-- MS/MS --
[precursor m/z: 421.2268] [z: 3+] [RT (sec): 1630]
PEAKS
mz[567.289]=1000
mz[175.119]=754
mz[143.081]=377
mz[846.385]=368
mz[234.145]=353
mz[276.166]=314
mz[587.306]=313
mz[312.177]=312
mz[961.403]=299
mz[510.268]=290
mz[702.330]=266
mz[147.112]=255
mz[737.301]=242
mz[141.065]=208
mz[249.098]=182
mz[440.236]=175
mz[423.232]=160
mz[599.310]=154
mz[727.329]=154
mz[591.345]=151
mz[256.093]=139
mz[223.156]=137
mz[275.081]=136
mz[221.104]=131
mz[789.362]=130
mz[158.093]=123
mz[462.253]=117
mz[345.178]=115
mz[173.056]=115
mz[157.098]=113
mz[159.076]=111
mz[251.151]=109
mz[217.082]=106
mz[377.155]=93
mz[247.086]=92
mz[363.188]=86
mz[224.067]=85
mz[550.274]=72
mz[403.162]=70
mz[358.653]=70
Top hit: GVQHQLHVESK
Match confidence: 0.90
Other possibilities: -
Theoretical neutral mass: 1260.6575 Da
Precursor error: +0.9 ppm
Organism: Rattus norvegicus
Measured neutral mass: 1260.659 Da
Interpreted peaks:
147.11,y1
234.15,y2
363.19,y3
462.25,y4
599.31,y5
157.10,b2
550.27,b5
345.18,y3-H2O

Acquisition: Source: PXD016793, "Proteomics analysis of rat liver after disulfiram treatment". The material is from Rattus norvegicus. The sample: strain: Sprague-Dawley; material: liver; treatment: disulfiram; dose: 100 mg/kg body weight; medium: standard diet; time: 12 weeks. The protein sample was treated with trypsin for digestion. The measurements used Q Exactive as the mass spectrometer and HCD for fragmentation.